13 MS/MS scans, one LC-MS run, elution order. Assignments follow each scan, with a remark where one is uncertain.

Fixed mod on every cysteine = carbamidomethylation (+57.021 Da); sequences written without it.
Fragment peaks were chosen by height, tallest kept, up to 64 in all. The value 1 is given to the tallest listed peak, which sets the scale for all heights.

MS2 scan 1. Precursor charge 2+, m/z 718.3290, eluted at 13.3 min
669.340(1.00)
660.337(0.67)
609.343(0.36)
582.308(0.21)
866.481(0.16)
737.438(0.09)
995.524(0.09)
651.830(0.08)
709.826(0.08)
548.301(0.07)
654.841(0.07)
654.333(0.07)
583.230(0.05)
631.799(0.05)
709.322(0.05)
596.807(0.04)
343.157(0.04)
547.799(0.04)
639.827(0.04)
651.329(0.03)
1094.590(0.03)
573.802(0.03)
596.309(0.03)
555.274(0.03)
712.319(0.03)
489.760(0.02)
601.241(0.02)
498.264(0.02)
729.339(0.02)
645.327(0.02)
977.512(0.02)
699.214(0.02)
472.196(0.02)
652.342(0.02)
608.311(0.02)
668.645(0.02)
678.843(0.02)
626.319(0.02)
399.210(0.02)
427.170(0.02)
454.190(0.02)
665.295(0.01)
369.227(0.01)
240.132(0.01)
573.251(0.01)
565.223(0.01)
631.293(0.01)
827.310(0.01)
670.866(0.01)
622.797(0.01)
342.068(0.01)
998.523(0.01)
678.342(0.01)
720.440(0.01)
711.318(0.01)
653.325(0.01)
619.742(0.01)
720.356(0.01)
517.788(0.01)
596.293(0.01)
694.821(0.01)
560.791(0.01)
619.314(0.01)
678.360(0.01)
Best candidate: SSS[Phospho]VEEKPLSHR
Confidence in the match: 95%
Calculated mass: 1434.6504 Da
Fragment assignments:
| m/z | ion |
|---|---|
| 399.21 | y3 |
| 609.34 | y5 |
| 737.44 | y6 |
| 369.23 | y6(2+) |
| 866.48 | y7 |
| 995.52 | y8 |
| 498.26 | y8(2+) |
| 1094.59 | y9 |
| 547.80 | y9(2+) |
| 631.29 | y10(2+) |
| 342.07 | b3 |
| 699.21 | b6 |
| 827.31 | b7 |
| 977.51 | y8-H2O |
| 582.31 | y10-H3PO4(2+) |
| 343.16 | b4-H3PO4 |
| 472.20 | b5-H3PO4 |
| 601.24 | b6-H3PO4 |
| 729.34 | b7-H3PO4 |
| 669.34 | precursor-H3PO4(2+) |
| 709.32 | precursor-H2O(2+) |
| 709.83 | precursor-H2O(2+) M+1 |

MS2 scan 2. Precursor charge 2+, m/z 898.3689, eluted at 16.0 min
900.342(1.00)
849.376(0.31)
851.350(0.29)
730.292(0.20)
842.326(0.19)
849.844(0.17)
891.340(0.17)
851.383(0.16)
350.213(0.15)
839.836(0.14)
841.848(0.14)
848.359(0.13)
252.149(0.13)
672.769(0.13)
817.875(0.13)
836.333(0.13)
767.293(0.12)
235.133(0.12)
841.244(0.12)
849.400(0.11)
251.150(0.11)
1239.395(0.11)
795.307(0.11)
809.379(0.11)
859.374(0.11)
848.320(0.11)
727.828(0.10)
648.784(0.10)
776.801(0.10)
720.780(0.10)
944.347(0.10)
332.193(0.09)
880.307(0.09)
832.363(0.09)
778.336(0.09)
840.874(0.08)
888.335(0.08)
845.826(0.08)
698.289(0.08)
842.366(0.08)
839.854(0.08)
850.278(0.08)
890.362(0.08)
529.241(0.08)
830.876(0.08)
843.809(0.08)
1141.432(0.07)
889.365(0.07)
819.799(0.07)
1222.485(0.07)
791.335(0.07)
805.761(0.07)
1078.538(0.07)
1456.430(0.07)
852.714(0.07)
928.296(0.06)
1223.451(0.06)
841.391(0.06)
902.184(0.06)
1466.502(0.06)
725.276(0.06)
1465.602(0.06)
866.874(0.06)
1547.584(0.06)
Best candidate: IHVQSSS[Phospho]DSSDEPAEK
Confidence in the match: 25%
Runners-up: IHVQSS[Phospho]SDSSDEPAEK, probability 15%; IHVQS[Phospho]SSDSSDEPAEK, probability 15%; IHVQSSSDS[Phospho]SDEPAEK, probability 15%
Same sequence; the site is what is uncertain.
Fragment assignments (top candidate):
| m/z | ion |
|---|---|
| 251.15 | b2 |
| 350.21 | b3 |
| 1223.45 | b11 |
| 725.28 | b13(2+) |
| 849.38 | precursor-H3PO4(2+) |
| 889.37 | precursor-H2O(2+) |

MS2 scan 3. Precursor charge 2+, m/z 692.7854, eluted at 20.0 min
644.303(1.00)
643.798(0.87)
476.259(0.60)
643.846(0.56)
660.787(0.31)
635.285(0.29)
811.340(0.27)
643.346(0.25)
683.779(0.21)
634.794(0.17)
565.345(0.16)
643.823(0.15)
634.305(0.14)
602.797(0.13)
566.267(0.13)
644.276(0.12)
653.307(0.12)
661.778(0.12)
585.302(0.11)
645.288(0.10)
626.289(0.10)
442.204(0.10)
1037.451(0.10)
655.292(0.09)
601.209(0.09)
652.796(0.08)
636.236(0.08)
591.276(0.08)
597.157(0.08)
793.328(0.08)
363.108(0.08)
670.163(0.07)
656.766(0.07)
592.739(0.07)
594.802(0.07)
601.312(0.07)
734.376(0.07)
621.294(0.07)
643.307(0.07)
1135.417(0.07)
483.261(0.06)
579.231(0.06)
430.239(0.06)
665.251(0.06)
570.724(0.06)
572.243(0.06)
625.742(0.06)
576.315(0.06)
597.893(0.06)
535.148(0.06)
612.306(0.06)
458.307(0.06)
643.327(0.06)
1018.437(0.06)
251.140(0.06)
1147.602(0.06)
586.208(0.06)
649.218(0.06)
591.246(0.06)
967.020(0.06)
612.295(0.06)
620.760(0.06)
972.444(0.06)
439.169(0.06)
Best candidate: HLM[Oxidation]EQSS[Phospho]PGFR
Confidence in the match: 50%
Runners-up: HLM[Oxidation]EQS[Phospho]SPGFR, probability 10%
Same sequence; the site is what is uncertain.
Fragment assignments (top candidate):
| m/z | ion |
|---|---|
| 476.26 | y4 |
| 655.29 | b5 |
| 811.34 | b7-H3PO4 |
| 643.80 | precursor-H3PO4(2+) |
| 660.79 | precursor-CH4SO(2+) |
| 683.78 | precursor-H2O(2+) |

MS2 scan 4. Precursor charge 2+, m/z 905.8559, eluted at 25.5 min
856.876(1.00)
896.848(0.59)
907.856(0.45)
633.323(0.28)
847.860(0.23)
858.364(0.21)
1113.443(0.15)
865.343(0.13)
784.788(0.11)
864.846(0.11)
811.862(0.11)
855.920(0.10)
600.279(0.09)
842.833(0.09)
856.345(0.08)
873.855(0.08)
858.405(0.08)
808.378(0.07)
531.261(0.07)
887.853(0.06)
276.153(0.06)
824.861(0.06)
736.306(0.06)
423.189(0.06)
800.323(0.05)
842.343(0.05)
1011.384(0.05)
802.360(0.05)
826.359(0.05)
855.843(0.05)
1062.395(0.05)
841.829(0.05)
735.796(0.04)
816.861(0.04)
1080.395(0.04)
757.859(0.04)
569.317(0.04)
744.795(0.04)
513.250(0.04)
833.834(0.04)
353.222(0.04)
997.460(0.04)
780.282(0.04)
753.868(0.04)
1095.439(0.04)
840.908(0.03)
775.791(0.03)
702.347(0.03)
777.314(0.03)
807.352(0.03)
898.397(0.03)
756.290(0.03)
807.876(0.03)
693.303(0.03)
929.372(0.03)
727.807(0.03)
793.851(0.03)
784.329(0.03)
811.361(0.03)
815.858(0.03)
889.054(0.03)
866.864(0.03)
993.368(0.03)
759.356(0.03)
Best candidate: EIKCS[Phospho]PSES[Phospho]PLM[Oxidation]EK
Confidence in the match: 99%
Calculated mass: 1809.6967 Da
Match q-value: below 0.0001
Fragment assignments:
| m/z | ion |
|---|---|
| 276.15 | y2 |
| 423.19 | y3 |
| 633.32 | y5 |
| 800.32 | y6 |
| 929.37 | y7 |
| 1113.44 | y9 |
| 784.79 | y12(2+) |
| 531.26 | b4 |
| 1011.38 | b8 |
| 702.35 | y6-H3PO4 |
| 1095.44 | y9-H2O |
| 735.80 | y12-H3PO4(2+) |
| 775.79 | y12-H2O(2+) |
| 353.22 | b3-H2O |
| 513.25 | b4-H2O |
| 600.28 | b5-H3PO4 |
| 993.37 | b8-H2O |
| 1080.40 | b9-H3PO4 |
| 856.88 | precursor-H3PO4(2+) |
| 873.86 | precursor-CH4SO(2+) |
| 896.85 | precursor-H2O(2+) |

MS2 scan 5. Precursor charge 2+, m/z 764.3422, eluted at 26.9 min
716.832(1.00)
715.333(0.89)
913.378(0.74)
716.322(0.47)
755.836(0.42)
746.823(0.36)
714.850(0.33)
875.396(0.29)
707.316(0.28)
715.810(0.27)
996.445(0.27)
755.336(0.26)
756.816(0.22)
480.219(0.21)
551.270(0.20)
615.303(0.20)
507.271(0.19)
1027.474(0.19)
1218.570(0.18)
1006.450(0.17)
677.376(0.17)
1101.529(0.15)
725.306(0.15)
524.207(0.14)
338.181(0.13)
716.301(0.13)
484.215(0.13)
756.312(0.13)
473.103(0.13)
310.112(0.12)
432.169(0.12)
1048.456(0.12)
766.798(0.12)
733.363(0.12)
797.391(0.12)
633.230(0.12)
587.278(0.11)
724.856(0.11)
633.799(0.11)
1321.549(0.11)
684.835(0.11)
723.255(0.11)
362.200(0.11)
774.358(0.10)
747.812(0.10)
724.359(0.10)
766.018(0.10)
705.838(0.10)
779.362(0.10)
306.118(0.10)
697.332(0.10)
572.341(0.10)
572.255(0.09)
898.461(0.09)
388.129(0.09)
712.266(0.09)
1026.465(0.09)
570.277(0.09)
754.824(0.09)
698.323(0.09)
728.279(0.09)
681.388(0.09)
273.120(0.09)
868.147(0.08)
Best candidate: GHDGLY[Phospho]QGLSTATK
Confidence in the match: 90%
Calculated mass: 1526.6766 Da
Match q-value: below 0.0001
Fragment assignments:
| m/z | ion |
|---|---|
| 507.27 | y5 |
| 677.38 | y7 |
| 1048.46 | y9 |
| 1218.57 | y11 |
| 310.11 | b3 |
| 480.22 | b5 |
| 723.26 | b6 |
| 755.34 | precursor-H2O(2+) |
| 755.84 | precursor-NH3(2+) |

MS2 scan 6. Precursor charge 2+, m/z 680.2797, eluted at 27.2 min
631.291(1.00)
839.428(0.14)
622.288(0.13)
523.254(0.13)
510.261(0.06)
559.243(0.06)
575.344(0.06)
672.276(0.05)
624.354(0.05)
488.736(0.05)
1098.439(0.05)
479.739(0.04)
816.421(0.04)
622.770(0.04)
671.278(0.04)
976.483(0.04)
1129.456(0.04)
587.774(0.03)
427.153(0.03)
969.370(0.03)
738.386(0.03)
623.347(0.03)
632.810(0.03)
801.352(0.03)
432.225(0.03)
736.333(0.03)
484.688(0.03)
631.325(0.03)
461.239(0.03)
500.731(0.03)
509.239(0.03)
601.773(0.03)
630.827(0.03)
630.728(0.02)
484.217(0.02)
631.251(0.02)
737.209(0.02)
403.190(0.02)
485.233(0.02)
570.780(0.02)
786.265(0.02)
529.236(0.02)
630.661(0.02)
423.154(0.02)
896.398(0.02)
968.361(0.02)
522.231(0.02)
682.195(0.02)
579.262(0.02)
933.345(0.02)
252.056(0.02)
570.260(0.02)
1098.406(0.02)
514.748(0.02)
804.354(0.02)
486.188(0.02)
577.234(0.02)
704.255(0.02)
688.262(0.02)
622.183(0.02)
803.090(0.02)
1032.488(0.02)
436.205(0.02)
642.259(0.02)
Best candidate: SES[Phospho]HTDLTFSR
Confidence in the match: 98%
Calculated mass: 1358.5504 Da
Fragment assignments:
| m/z | ion |
|---|---|
| 510.26 | y4 |
| 623.35 | y5 |
| 738.39 | y6 |
| 839.43 | y7 |
| 976.48 | y8 |
| 488.74 | y8(2+) |
| 622.18 | b5 |
| 737.21 | b6 |
| 1098.41 | b9 |
| 479.74 | y8-H2O(2+) |
| 523.25 | y9-H3PO4(2+) |
| 587.77 | y10-H3PO4(2+) |
| 423.15 | b4-H3PO4 |
| 933.35 | b8-H2O |
| 631.29 | precursor-H3PO4(2+) |
| 671.28 | precursor-H2O(2+) |

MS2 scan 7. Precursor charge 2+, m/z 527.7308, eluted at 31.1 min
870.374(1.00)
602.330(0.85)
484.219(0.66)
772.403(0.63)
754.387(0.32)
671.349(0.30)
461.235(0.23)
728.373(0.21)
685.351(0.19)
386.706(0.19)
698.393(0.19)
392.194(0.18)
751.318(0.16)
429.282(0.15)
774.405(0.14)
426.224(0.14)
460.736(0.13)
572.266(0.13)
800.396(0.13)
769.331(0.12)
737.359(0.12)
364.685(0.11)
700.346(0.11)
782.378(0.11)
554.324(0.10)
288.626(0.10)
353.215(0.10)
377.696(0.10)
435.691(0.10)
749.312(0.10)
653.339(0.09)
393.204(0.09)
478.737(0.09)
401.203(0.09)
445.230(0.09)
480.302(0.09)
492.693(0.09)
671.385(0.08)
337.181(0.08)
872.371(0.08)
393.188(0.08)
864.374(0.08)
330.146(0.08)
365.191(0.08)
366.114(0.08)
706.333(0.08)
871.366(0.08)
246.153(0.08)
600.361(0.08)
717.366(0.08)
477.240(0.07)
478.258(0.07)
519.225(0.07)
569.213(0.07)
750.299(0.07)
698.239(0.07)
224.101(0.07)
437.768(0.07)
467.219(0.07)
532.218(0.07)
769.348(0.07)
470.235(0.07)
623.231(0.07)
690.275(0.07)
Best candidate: SPTS[Phospho]PLNMK
Confidence in the match: 99%
Calculated mass: 1053.4566 Da
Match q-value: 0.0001
Fragment assignments:
| m/z | ion |
|---|---|
| 392.19 | y3 |
| 602.33 | y5 |
| 769.33 | y6 |
| 870.37 | y7 |
| 435.69 | y7(2+) |
| 484.22 | y8(2+) |
| 671.35 | y6-H3PO4 |
| 751.32 | y6-H2O |
| 772.40 | y7-H3PO4 |
| 386.71 | y7-H3PO4(2+) |
| 519.23 | precursor-NH3(2+) |

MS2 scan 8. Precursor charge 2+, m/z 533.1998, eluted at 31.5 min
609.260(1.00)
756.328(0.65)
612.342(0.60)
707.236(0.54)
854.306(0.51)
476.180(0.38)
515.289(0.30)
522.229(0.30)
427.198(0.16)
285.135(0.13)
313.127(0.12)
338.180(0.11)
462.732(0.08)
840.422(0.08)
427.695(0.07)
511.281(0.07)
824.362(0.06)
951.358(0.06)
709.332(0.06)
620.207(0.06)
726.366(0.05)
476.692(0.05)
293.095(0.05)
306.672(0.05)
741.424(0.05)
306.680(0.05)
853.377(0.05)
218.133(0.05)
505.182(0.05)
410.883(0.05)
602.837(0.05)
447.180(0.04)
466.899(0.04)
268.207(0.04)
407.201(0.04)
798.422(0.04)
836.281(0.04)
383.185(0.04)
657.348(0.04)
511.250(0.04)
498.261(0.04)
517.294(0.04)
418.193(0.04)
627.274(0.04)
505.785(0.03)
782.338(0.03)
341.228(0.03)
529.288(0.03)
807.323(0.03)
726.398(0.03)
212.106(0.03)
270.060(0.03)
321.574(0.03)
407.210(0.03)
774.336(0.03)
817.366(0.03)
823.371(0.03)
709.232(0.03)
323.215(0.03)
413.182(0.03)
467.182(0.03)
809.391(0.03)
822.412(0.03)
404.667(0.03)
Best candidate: GGPFSDS[Phospho]YR
Confidence in the match: 99%
Calculated mass: 1064.3964 Da
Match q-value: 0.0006
Fragment assignments:
| m/z | ion |
|---|---|
| 338.18 | y2 |
| 505.18 | y3 |
| 620.21 | y4 |
| 707.24 | y5 |
| 854.31 | y6 |
| 951.36 | y7 |
| 476.18 | y7(2+) |
| 212.11 | b3 |
| 407.20 | y3-H3PO4 |
| 522.23 | y4-H3PO4 |
| 609.26 | y5-H3PO4 |
| 756.33 | y6-H3PO4 |
| 836.28 | y6-H2O |
| 853.38 | y7-H3PO4 |
| 427.20 | y7-H3PO4(2+) |
| 467.18 | y7-H2O(2+) |

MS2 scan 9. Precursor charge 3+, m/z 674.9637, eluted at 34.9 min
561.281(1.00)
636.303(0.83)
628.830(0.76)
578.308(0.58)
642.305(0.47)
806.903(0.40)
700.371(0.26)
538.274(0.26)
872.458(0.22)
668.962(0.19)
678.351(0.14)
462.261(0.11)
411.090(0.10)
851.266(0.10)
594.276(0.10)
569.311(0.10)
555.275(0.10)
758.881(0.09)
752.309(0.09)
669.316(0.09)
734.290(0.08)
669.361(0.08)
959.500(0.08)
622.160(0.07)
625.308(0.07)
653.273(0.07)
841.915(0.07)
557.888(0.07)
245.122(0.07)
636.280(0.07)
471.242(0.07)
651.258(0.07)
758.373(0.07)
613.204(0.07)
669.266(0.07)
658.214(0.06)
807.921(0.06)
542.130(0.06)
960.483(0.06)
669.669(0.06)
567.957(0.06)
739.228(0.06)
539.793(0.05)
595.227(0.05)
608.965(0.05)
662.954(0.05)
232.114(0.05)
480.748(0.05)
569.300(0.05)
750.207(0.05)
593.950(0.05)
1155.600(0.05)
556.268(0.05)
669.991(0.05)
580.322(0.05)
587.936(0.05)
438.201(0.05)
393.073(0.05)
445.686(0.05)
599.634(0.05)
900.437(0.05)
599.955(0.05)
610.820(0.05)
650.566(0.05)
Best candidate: ENS[Phospho]PCVTPVSTATHSLSR
Confidence in the match: 90%
Calculated mass: 2021.8878 Da
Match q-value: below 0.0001
Fragment assignments:
| m/z | ion |
|---|---|
| 462.26 | y4 |
| 700.37 | y6 |
| 872.46 | y8 |
| 959.50 | y9 |
| 1155.60 | y11 |
| 578.31 | y11(2+) |
| 628.83 | y12(2+) |
| 758.37 | y14(2+) |
| 806.90 | y15(2+) |
| 538.27 | y15(3+) |
| 411.09 | b3 |
| 245.12 | y2-NH3 |
| 471.24 | y9-H2O(2+) |
| 569.30 | y11-H2O(2+) |
| 669.36 | y13-H2O(2+) |
| 669.27 | b6-H3PO4 |
| 750.21 | b6-NH3 |
| 851.27 | b7-NH3 |
| 642.31 | precursor-H3PO4(3+) |
| 668.96 | precursor-H2O(3+) |
| 758.88 | y14(2+) M+1 |

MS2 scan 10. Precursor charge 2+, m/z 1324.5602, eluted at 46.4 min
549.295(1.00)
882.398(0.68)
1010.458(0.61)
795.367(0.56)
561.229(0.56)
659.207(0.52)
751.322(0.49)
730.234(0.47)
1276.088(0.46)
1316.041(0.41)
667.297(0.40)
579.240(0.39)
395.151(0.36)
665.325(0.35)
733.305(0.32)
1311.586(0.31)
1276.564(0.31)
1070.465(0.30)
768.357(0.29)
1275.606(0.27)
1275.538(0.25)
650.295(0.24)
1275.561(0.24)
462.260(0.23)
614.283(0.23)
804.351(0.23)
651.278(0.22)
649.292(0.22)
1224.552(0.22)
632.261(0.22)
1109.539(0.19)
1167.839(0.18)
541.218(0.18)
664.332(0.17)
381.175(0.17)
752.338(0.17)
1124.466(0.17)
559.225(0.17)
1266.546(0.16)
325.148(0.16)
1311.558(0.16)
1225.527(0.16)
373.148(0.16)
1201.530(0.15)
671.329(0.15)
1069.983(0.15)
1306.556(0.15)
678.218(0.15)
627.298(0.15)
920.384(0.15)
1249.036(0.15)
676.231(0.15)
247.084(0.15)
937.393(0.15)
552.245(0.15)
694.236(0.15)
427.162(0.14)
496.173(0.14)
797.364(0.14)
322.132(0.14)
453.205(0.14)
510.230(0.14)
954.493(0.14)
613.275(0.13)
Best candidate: QVDS[Phospho]PSATADADVSDVQSMDSSLSR
Confidence in the match: 90%
Runners-up: QVDSPS[Phospho]ATADADVSDVQSMDSSLSR, probability 5%
Same sequence; the site is what is uncertain.
Calculated mass: 2647.0956 Da
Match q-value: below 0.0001
Fragment assignments (top candidate):
| m/z | ion |
|---|---|
| 462.26 | y4 |
| 549.30 | y5 |
| 664.33 | y6 |
| 795.37 | y7 |
| 882.40 | y8 |
| 1010.46 | y9 |
| 1109.54 | y10 |
| 1224.55 | y11 |
| 1311.59 | y12 |
| 1069.98 | y21(2+) |
| 694.24 | b6 |
| 325.15 | b3-H2O |
| 676.23 | b6-H2O |
| 667.30 | b7-H3PO4 |
| 768.36 | b8-H3PO4 |
| 1275.56 | precursor-H3PO4(2+) |
| 1316.04 | precursor-NH3(2+) |

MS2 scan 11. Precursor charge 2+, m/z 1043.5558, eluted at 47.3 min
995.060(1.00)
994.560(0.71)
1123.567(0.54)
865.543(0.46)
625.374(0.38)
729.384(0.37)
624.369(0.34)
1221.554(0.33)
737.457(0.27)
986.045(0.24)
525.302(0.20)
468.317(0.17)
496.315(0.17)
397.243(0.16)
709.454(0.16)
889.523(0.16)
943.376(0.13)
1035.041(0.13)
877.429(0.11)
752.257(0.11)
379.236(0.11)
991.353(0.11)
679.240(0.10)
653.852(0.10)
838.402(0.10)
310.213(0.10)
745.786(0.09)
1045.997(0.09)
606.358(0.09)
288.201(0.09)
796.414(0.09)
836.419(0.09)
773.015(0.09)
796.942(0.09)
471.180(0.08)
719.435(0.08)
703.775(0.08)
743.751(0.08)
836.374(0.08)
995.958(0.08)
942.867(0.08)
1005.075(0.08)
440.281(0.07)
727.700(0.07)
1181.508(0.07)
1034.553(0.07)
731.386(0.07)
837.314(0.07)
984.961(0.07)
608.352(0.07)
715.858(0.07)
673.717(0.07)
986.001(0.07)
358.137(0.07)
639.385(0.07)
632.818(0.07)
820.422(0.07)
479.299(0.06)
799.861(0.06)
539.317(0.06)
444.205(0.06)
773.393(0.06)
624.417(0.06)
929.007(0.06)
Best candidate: VPLSVQLKPEVS[Phospho]PTQDIR
Confidence in the match: 90%
Calculated mass: 2085.0871 Da
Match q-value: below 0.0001
Fragment assignments:
| m/z | ion |
|---|---|
| 288.20 | y2 |
| 729.38 | y6 |
| 1221.55 | y10 |
| 310.21 | b3 |
| 397.24 | b4 |
| 496.32 | b5 |
| 624.37 | b6 |
| 737.46 | b7 |
| 865.54 | b8 |
| 1123.57 | y10-H3PO4 |
| 836.42 | y14-H2O(2+) |
| 379.24 | b4-H2O |
| 606.36 | b6-H2O |
| 719.44 | b7-H2O |
| 468.32 | a5 |
| 709.45 | a7 |
| 994.56 | precursor-H3PO4(2+) |
| 1034.55 | precursor-H2O(2+) |
| 1035.04 | precursor-NH3(2+) |
| 525.30 | internal-PLSVQ |
| 995.06 | precursor-H3PO4(2+) M+1 |

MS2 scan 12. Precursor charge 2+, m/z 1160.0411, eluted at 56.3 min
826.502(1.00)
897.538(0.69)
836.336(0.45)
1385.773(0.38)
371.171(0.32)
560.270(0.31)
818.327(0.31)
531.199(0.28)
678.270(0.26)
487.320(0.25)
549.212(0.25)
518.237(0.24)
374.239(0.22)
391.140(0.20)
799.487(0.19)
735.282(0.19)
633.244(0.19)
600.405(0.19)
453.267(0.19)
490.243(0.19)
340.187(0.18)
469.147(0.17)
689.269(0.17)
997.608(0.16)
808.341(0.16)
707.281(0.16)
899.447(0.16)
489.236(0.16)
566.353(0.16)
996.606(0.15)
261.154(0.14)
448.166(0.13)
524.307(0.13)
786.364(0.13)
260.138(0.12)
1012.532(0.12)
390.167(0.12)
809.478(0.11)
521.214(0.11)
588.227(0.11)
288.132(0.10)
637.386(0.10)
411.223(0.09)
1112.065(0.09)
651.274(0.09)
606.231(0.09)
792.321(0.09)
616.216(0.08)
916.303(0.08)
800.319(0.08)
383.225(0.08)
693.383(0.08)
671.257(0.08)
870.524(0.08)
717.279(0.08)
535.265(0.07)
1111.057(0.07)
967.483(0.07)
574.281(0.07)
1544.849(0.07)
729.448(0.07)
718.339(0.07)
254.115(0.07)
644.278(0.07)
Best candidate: TWT[Phospho]FCGTPEYVAPEIILNK
Confidence in the match: 95%
Calculated mass: 2318.0694 Da
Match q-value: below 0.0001
Fragment assignments:
| m/z | ion |
|---|---|
| 261.15 | y2 |
| 374.24 | y3 |
| 487.32 | y4 |
| 600.41 | y5 |
| 729.45 | y6 |
| 826.50 | y7 |
| 897.54 | y8 |
| 996.61 | y9 |
| 1385.77 | y12 |
| 693.38 | y12(2+) |
| 288.13 | b2 |
| 469.15 | b3 |
| 616.22 | b4 |
| 809.48 | y7-NH3 |
| 967.48 | y17-H3PO4(2+) |
| 371.17 | b3-H3PO4 |
| 518.24 | b4-H3PO4 |
| 678.27 | b5-H3PO4 |
| 836.34 | b7-H3PO4 |
| 916.30 | b7-H2O |
| 260.14 | a2 |
| 1111.06 | precursor-H3PO4(2+) |
| 340.19 | internal-PEI |
| 390.17 | internal-PEY |
| 411.22 | internal-APEI |
| 453.27 | internal-PEII |
| 489.24 | internal-PEYV |
| 560.27 | internal-PEYVA |
| 566.35 | internal-PEIIL |
| 997.61 | y9 M+1 |

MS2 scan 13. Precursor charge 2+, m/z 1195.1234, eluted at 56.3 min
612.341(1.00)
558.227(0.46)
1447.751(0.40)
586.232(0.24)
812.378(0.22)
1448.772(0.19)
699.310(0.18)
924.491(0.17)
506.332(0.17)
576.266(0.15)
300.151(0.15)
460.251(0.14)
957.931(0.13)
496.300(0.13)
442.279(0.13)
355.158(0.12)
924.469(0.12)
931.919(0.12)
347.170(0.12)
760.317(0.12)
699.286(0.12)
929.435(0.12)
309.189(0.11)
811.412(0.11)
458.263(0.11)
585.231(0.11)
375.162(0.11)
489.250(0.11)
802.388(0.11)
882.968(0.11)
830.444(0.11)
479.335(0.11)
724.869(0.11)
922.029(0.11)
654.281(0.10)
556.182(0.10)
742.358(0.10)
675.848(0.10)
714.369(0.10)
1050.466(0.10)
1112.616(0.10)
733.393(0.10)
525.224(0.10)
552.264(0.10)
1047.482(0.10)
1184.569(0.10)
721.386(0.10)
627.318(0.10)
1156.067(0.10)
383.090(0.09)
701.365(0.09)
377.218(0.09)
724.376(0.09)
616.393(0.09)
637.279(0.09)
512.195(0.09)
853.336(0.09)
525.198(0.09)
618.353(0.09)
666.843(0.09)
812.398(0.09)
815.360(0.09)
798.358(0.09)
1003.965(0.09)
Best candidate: QPS[Phospho]PLLLLPPPAGLTSDPGPSVR
Confidence in the match: 90%
Calculated mass: 2388.2454 Da
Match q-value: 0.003
Fragment assignments:
| m/z | ion |
|---|---|
| 458.26 | y4 |
| 612.34 | y6 |
| 627.32 | y13(2+) |
| 675.85 | y14(2+) |
| 1447.75 | y15 |
| 724.38 | y15(2+) |
| 666.84 | y14-H2O(2+) |
| 585.23 | b5-H2O |
| 586.23 | b5-NH3 |
| 618.35 | b6-H3PO4 |
| 699.31 | b6-NH3 |
| 811.41 | b7-H2O |
| 812.40 | b7-NH3 |
| 924.49 | b8-H2O |

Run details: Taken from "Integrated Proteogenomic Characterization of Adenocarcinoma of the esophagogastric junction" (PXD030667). In terms of species, the sample is from Homo sapiens. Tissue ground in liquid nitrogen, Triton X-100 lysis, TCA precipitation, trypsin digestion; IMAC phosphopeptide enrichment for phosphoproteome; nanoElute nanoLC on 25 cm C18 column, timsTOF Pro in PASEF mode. Peptides were generated by digestion with trypsin.